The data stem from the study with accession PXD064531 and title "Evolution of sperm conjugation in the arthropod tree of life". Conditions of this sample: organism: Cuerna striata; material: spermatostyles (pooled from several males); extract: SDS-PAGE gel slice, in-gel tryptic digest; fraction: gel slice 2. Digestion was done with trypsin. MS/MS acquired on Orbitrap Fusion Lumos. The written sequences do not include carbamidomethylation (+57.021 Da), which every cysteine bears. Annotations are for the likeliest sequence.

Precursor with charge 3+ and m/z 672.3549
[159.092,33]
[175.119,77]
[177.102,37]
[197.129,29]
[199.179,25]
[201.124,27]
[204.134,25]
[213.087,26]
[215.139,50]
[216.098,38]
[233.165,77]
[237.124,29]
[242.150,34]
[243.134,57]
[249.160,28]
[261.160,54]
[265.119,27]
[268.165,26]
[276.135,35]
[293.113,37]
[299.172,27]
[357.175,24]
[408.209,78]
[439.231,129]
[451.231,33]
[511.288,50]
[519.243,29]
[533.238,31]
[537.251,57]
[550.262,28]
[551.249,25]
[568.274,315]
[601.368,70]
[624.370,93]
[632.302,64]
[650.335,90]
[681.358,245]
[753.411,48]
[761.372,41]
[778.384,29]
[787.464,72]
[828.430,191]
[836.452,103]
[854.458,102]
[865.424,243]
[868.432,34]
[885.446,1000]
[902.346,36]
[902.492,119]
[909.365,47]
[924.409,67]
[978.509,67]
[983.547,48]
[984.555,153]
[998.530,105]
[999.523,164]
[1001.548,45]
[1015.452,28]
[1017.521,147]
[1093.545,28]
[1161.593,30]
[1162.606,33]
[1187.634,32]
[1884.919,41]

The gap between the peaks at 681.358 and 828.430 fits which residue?
The interval measures 147.072 and matches phenylalanine (F), residue mass 147.068.

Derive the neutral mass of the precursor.
Subtract 1.00728 from the m/z and multiply the result by 3: 2014.043 Da.

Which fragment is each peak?
175.12 is y(1) | 439.23 is y(3) | 568.27 is y(4) | 681.36 is y(5) | 828.43 is y(6) | 885.45 is y(7) | 998.53 is y(8) | 1161.59 is y(9) | 511.29 is b(5) | 624.37 is b(6) | 753.41 is b(7) | 854.46 is b(8) | 1017.52 is b(9) | 1187.63 is b(11) | 550.26 is y(4)-H2O | 551.25 is y(4)-NH3 | 868.43 is y(7)-NH3 | 836.45 is b(8)-H2O | 999.52 is b(9)-H2O | 215.14 is int IE-CO | 233.17 is int FI-CO | 237.12 is int TY-CO | 243.13 is int IE | 261.16 is int FI | 265.12 is int TY | 268.17 is int GPI

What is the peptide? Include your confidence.
DKGPIIETYIGFIETYR [99%]

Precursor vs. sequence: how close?
The calculated m/z is 672.3543, so the error is +0.9 ppm.